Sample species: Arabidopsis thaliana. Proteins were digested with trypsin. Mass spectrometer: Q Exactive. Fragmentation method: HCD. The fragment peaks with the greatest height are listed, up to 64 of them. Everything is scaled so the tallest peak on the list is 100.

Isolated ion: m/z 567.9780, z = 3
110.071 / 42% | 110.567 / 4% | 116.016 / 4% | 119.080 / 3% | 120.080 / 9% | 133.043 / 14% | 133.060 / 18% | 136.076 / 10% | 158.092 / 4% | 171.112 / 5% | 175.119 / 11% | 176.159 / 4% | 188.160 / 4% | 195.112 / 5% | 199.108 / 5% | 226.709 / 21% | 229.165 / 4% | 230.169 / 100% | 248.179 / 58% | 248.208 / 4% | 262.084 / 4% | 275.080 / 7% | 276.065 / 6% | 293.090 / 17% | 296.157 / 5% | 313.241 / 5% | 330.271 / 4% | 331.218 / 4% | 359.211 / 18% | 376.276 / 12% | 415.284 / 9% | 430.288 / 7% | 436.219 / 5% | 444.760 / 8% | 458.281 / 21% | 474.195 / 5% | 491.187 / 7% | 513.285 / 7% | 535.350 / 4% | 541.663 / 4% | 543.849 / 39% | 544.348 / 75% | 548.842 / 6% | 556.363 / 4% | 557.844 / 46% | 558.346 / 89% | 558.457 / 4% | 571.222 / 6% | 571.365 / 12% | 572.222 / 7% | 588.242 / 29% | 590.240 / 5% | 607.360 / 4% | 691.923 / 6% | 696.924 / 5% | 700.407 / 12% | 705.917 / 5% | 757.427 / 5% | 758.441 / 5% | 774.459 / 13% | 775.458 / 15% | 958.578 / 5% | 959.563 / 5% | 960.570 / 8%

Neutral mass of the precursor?
The calculation (m/z − 1.00728) × 3 returns 1700.912 Da.

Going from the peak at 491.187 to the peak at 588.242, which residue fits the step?
Observed difference: 97.055. Matching residue: proline (P). Residue mass: 97.053.

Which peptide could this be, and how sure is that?
  (+229.16)-EVLEGK(+229.16)PPTC(+57.02)N (0.99)

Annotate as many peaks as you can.
Imm-C(cam) at 133.043 | y1 at 133.060 | whole tag at 230.169 | y2-H2O at 275.080 | y2-NH3 at 276.065 | y2 at 293.090 | PPT internal at 296.157 | a1 at 331.218 | b1 at 359.211 | a2 at 430.288 | b2 at 458.281 | y4 at 491.187 | b6-H2O^2 at 548.842 | b6^2 at 557.844 | y5-NH3 at 571.222 | b3 at 571.365 | y5 at 588.242 | b4 at 700.407 | b5 at 757.427

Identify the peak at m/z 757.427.
mz=757.427; ion=b5; description=the first 5 residues (EVLEG), charge 1+

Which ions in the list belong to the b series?
b1, b2, b3, b4, b5 and b6.